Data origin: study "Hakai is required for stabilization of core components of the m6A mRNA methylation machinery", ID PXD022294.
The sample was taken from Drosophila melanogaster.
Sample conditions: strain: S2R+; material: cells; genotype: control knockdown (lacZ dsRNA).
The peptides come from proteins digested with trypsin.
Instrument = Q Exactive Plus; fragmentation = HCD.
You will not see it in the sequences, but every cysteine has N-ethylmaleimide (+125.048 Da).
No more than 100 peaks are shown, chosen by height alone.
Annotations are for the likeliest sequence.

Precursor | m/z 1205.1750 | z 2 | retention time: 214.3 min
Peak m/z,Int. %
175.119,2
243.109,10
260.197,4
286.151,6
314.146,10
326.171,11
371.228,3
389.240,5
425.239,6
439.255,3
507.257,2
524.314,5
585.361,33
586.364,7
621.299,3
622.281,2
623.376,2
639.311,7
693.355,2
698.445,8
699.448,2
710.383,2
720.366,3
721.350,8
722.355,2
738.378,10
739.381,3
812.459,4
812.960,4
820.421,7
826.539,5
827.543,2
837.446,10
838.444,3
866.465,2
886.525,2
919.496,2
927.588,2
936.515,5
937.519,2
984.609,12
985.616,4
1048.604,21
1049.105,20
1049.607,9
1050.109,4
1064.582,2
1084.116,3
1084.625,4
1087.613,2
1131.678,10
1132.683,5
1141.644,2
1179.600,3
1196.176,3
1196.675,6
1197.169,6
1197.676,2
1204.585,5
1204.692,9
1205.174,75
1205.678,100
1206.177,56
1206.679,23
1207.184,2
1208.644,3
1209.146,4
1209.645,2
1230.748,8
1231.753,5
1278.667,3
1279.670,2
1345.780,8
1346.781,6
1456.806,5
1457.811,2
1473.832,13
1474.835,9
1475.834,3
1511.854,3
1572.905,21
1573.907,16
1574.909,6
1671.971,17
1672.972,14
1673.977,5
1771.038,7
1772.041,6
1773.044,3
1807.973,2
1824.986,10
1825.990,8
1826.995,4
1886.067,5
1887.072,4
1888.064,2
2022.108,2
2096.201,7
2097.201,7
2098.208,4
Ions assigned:
260.197	y2 +LK
389.240	y3 +E
585.361	y5 +PV
698.445	y6 +L
826.539	y7 +K
927.588	y8 +T
984.609	y9 +G
1131.678	y10 +F
1230.748	y11 +V
1345.780	y12 +D
1473.832	y13 +Q
1572.905	y14 +V
1671.971	y15 +V
1771.038	y16 +V
1886.067	y17 +D
2096.201	y19 +PL
1048.604	y19++
1084.116	y20++ +A
243.109	b3 +AGN
314.146	b4 +A
639.311	b7 +PLD
738.378	b8 +V
837.446	b9 +V
936.515	b10 +V
1064.582	b11 +Q
1179.600	b12 +D
1278.667	b13 +V
1824.986	b18
371.228	y3-H2O
1456.806	y13-NH3
507.257	b6-NH3
621.299	b7-H2O
622.281	b7-NH3
720.366	b8-H2O
721.350	b8-NH3
820.421	b9-NH3
919.496	b10-NH3
1807.973	b18-NH3
286.151	a4
710.383	a8
1196.176	precursor-H2O++
1205.174	precursor++
326.171	internal-PLD
425.239	internal-PLDV
439.255	internal-LPVE
623.376	internal-PLDVVV
586.364	y5 isotope
699.448	y6 isotope
722.355	b8-NH3 isotope
739.381	b8 isotope
827.543	y7 isotope
838.444	b9 isotope
937.519	b10 isotope
985.616	y9 isotope
1049.105	y19++ isotope
1049.607	y19++ 2nd isotope
1050.109	y19++ 3rd isotope
1084.625	y20++ isotope
1132.683	y10 isotope
1196.675	precursor-H2O++ isotope
1197.169	precursor-H2O++ 2nd isotope
1197.676	precursor-H2O++ 3rd isotope
1205.678	precursor++ isotope
1206.177	precursor++ 2nd isotope
1206.679	precursor++ 3rd isotope
1231.753	y11 isotope
1279.670	b13 isotope
1346.781	y12 isotope
1457.811	y13-NH3 isotope
1474.835	y13 isotope
1475.834	y13 2nd isotope
1573.907	y14 isotope
1574.909	y14 2nd isotope
1672.972	y15 isotope
1673.977	y15 2nd isotope
1772.041	y16 isotope
1773.044	y16 2nd isotope
1825.990	b18 isotope
1826.995	b18 2nd isotope
1887.072	y17 isotope
1888.064	y17 2nd isotope
2097.201	y19 isotope
2098.208	y19 2nd isotope
Assignment: AGNAPLDVVVQDVFGTKLPVELK
Probability correct: 99%
Modifications: none
Elemental formula: C110H181N27O33
Theoretical neutral mass: 2408.3315 Da
Bonds covered: 17 of 22
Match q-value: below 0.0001
Source protein: Filamin-A (cher, Q9VEN1)
Taxon: Drosophila melanogaster
Observed mass: 2408.335 Da